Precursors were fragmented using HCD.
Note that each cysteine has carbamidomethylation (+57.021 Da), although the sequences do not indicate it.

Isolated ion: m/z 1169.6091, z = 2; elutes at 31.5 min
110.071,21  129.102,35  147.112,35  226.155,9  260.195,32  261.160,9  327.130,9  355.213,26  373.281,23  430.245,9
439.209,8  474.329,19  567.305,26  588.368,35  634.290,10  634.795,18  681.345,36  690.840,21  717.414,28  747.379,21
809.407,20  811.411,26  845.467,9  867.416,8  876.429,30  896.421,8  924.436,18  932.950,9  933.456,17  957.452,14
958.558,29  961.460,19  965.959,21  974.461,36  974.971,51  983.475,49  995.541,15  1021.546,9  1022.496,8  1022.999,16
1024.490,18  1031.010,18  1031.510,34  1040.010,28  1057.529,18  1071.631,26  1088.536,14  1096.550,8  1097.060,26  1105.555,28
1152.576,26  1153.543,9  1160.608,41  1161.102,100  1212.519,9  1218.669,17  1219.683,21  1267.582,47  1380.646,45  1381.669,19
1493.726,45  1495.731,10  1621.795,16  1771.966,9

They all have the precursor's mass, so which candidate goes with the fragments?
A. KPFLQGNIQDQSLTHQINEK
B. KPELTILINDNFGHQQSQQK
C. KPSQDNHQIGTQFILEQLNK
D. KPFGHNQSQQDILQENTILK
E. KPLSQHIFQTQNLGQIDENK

D, peptide KPFGHNQSQQDILQENTILK.

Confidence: 99%
Interpreted peaks: 110.07: H immonium, 129.10: y1-H2O, 147.11: y1, 226.16: b2, 260.20: y2, 355.21: b3-H2O, 373.28: y3, 430.25: b4, 439.21: internal-PFGH, 474.33: y4, 567.31: b5, 588.37: y5, 634.29: b11++, 681.35: b6, 690.84: b12++, 717.41: y6, 747.38: b13++, 809.41: b7, 811.41: b14++, 845.47: y7, 867.42: b15-NH3++, 896.42: b8, 924.44: b16-NH3++, 932.95: b16++, 933.46: b16++ iso1, 958.56: y8, 974.46: b17-H2O++, 974.97: b17-NH3++, 983.48: b17++, 1024.49: b9, 1031.01: b18-H2O++, 1031.51: b18-NH3++, 1040.01: b18++, 1071.63: y9, 1096.55: b19++, 1097.06: y19-NH3++, 1105.56: y19++, 1152.58: b10, 1160.61: prec-H2O++, 1161.10: prec-NH3++, 1267.58: b11, 1380.65: b12, 1493.73: b13, 1621.80: b14